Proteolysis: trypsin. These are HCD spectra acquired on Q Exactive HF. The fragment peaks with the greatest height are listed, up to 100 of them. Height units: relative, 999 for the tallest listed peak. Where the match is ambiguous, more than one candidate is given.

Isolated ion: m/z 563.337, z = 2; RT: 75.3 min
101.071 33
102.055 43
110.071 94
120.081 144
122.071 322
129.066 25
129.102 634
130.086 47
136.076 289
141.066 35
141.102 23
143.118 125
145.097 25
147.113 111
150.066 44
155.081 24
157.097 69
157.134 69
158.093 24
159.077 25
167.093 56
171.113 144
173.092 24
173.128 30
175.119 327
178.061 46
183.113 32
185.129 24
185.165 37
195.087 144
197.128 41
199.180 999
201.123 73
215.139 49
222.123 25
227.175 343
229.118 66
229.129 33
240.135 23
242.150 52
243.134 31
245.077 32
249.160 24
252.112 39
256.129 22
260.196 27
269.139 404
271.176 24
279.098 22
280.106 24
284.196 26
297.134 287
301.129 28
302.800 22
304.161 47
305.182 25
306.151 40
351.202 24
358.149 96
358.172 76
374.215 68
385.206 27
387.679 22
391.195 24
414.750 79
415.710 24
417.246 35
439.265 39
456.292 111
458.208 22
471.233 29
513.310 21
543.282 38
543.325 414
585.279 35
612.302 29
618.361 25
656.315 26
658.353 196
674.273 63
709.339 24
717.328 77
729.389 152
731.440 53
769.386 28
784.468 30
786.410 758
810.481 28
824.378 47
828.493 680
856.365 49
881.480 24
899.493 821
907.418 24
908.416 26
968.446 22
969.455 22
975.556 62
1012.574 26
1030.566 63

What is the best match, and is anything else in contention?
LILGADSPAIR (confidence 0.99)

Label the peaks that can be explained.
175.119 y1
456.292 y4
543.325 y5
658.353 y6
729.389 y7
786.410 y8
899.493 y9
1012.574 y10
227.175 b2
158.093 y1-NH3
271.176 y2-NH3
439.265 y4-NH3
769.386 y8-NH3
881.480 y9-H2O
199.180 a2
101.071 internal GA-CO
129.066 internal GA
143.118 internal LG-CO
157.134 internal AI-CO
171.113 internal LG
185.129 internal AI
242.150 internal LGA
256.129 internal SPA
284.196 internal ILG

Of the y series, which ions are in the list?
y1, y4, y5, y6, y7, y8, y9 and y10.

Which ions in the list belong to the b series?
b2.

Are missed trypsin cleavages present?
There are none.